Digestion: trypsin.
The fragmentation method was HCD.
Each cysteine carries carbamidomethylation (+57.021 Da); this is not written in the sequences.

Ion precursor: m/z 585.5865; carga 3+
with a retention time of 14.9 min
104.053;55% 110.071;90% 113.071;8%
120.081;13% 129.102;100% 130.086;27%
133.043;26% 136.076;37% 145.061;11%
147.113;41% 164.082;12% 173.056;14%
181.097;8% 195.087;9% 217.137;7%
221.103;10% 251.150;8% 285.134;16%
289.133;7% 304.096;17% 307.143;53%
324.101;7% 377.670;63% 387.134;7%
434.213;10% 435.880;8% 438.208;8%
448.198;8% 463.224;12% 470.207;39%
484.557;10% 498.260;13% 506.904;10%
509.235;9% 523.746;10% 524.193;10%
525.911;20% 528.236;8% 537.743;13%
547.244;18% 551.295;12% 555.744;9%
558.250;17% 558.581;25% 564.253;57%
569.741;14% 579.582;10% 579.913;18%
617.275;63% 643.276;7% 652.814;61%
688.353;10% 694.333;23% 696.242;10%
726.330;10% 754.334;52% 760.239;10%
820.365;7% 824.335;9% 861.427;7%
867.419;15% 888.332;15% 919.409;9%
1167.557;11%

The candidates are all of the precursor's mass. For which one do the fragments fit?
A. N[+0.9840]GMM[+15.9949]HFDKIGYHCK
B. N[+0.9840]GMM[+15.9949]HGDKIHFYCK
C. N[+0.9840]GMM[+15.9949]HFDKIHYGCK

The answer is B.

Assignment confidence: 0.98
Interpreted peaks:
| m/z | ion |
|---|---|
| 147.113 | y1 |
| 307.143 | y2 |
| 470.207 | y3 |
| 617.275 | y4 |
| 754.334 | y5 |
| 377.670 | y5(2+) |
| 867.419 | y6 |
| 434.213 | y6(2+) |
| 498.260 | y7(2+) |
| 1167.557 | y9 |
| 652.814 | y10(2+) |
| 726.330 | y11(2+) |
| 484.557 | y11(3+) |
| 528.236 | y12(3+) |
| 820.365 | y13(2+) |
| 547.244 | y13(3+) |
| 173.056 | b2 |
| 304.096 | b3 |
| 760.239 | b7 |
| 888.332 | b8 |
| 569.741 | b10(2+) |
| 643.276 | b11(2+) |
| 129.102 | y1-H2O |
| 130.086 | y1-NH3 |
| 289.133 | y2-H2O |
| 694.333 | y11-CH4SO(2+) |
| 387.134 | b4-CH4SO |
| 524.193 | b5-CH4SO |
| 696.242 | b7-CH4SO |
| 824.335 | b8-CH4SO |
| 145.061 | a2 |
| 564.253 | precursor-CH4SO(3+) |
| 579.582 | precursor-H2O(3+) |
| 579.913 | precursor-NH3(3+) |
| 195.087 | int. HG |
| 251.150 | int. IH |
| 285.134 | int. HF |
| 324.101 | int. YC |
| 438.208 | int. HGDK |
| 448.198 | int. HFY |
| 104.053 | imm M |
| 110.071 | imm H |
| 120.081 | imm F |
| 133.043 | imm C(cam) |
| 136.076 | imm Y |